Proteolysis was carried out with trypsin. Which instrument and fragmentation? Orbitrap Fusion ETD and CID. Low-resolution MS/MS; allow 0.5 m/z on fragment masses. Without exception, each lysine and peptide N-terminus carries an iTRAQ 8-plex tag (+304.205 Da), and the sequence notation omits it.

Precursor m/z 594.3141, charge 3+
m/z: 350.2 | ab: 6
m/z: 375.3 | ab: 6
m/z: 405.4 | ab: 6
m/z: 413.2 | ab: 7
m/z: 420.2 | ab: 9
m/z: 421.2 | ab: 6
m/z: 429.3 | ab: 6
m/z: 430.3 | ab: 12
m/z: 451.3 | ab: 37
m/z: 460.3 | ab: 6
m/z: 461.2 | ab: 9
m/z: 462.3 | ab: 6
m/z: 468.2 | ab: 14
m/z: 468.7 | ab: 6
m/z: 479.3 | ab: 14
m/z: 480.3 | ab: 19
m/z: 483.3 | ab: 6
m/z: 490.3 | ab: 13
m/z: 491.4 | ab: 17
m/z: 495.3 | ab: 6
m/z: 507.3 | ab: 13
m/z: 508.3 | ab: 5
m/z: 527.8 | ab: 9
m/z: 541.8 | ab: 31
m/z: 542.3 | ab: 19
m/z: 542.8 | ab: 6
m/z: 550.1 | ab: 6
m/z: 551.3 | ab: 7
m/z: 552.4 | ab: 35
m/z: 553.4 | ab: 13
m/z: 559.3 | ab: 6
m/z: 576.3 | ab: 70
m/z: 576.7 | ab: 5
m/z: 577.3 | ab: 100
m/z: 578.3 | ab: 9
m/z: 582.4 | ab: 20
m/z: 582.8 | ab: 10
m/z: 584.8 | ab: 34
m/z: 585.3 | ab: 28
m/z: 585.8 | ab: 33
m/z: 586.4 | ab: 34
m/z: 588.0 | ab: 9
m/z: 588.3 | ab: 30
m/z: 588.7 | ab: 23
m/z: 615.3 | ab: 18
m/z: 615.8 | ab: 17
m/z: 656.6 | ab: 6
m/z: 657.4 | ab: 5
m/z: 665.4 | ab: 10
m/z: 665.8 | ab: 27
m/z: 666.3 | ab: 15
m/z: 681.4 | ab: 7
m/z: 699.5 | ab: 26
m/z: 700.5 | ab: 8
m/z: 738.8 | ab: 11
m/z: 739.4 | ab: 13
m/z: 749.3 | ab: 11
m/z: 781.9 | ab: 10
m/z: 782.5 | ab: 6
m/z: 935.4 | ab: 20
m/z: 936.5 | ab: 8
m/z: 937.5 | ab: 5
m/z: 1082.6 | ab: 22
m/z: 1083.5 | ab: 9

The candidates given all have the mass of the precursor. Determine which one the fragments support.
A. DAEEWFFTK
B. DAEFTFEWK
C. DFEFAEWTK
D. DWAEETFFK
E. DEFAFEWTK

Option: A; peptide: DAEEWFFTK.

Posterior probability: 99%
Assignments: y_3++ 350.2 | b_4++ 375.3 | b_1 420.2 | y_1 451.3 | b_5++ 468.2 | b_2 491.4 | b_6++ 541.8 | y_2 552.4 | y_2 M+1 553.4 | precursor-H2O+++ 588.3 | b_7++ 615.3 | b_8++ 665.8 | y_3 699.5 | y_3 M+1 700.5 | b_4 749.3 | b_5 935.4 | b_5 M+1 936.5 | b_6 1082.6 | b_6 M+1 1083.5